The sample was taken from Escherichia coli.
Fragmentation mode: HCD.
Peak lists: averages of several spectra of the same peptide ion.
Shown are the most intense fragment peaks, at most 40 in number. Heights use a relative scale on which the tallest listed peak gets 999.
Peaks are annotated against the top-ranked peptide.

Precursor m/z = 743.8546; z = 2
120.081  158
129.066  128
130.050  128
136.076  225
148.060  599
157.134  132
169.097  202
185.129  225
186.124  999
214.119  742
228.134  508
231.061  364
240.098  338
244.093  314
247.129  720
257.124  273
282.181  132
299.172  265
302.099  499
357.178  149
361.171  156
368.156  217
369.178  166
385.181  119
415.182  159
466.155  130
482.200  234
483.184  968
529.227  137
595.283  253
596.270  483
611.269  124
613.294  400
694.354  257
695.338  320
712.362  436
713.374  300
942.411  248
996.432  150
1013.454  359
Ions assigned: 148.060 = y1, 247.129 = y2, 361.171 = y3, 257.124 = b2, 385.181 = b3, 613.294 = b5, 712.362 = b6, 942.411 = b8, 1013.454 = b9, 130.050 = y1-H2O, 240.098 = b2-NH3, 368.156 = b3-NH3, 482.200 = b4-H2O, 483.184 = b4-NH3, 595.283 = b5-H2O, 596.270 = b5-NH3, 694.354 = b6-H2O, 695.338 = b6-NH3, 996.432 = b9-NH3, 157.134 = int(AL-CO), 185.129 = int(AL), 186.124 = int(NV-CO), 214.119 = int(NV), 228.134 = int(LN), 231.061 = int(N(+0.98)D), 244.093 = int(QD), 299.172 = int(ALN), 302.099 = int(N(+0.98)DA), 357.178 = int(QDL), 415.182 = int(N(+0.98)DAL), 713.374 = b6 13C
Rank 1: QQQDLVN(+0.98)DALNVE
Confidence in the match: secure
Other possibilities: nothing close
PTMs: deamidation on N7
Molecular formula: C61H99N17O26
Calculated monoisotopic mass: 1485.6947 Da
Cleavages seen: 9 of 12
From protein: 2-oxoglutarate dehydrogenase E1 component (sucA, P0AFG3)
Protein positions: 921-933
Protein's organism: Escherichia coli
Residues the ladder does not order: D4-L5, N7-D8